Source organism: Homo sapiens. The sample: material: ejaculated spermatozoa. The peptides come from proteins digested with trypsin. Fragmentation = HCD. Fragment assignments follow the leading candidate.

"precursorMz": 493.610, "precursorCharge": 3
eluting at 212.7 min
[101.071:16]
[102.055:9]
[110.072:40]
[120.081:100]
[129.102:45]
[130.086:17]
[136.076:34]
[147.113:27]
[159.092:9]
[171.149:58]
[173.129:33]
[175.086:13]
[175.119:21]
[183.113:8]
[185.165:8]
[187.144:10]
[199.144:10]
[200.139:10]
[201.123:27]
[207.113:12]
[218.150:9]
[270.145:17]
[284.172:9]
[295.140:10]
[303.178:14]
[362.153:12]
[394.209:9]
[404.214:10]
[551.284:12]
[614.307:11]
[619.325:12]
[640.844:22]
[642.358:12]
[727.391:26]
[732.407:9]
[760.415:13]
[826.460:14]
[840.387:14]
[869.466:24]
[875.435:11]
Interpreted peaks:
y1 +K 147.113
y2 +A 218.150
y5 +C[Carbamidomethyl]LQ 619.325
y6 +I 732.407
y7 +H 869.466
y12^2+ 640.844
b2 +VV 199.144
y1-H2O 129.102
y1-NH3 130.086
y2-H2O 200.139
y2-NH3 201.123
a2 171.149
imm Q 101.071
imm H 110.072
Ranking:
1. VVGGPTVHIC[Carbamidomethyl]LQAK (90%)
Molecular formula: C65H111N19O18S; Theoretical neutral mass: 1477.8075 Da; Backbone bonds with an ion: 6 of 13; Source protein: Hydrocephalus-inducing protein homolog (HYDIN, Q4G0P3); Residues: 1680-1693; Taxon: Homo sapiens